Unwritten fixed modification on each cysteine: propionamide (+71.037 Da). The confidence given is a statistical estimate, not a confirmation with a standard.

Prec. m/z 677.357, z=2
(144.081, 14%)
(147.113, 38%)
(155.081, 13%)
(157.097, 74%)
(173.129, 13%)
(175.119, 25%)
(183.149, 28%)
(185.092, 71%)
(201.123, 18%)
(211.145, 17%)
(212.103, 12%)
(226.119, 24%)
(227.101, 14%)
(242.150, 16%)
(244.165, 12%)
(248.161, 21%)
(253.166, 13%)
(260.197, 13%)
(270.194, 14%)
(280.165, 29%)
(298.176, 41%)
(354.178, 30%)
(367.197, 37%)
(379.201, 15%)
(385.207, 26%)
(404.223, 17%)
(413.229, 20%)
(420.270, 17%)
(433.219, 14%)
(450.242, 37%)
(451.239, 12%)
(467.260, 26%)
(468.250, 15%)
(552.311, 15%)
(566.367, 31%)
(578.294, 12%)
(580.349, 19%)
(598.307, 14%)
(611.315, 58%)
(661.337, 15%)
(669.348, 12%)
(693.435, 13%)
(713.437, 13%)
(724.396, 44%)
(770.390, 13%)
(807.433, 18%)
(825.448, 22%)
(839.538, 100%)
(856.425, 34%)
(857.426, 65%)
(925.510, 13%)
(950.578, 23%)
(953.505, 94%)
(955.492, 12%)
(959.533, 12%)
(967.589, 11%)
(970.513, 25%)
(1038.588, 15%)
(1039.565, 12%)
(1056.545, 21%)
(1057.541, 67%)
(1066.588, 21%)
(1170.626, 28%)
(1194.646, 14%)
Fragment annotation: a2 = 157.097; b2 = 185.092; b3 = 298.176; y1 = 147.113; y4 = 450.242; b4-H2O = 367.197; y8 = 856.425; b3-H2O = 280.165; b4 = 385.207; y10 = 1056.545; y2 = 248.161; y3 = 379.201
Top hit: SPLSISTAFAMTK, 0.99
Monoisotopic mass: 1352.7010 Da; Matched intensity: 27%; Bonds covered: 8 of 12; Precursor neutral mass: 1352.699 Da; Specificity: one end was not made by the enzyme; Residues the ladder does not order: S1-P2, S6-F9

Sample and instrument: Digest: trypsin. MS2 spectra: HCD, acquired on Orbitrap Exploris 240.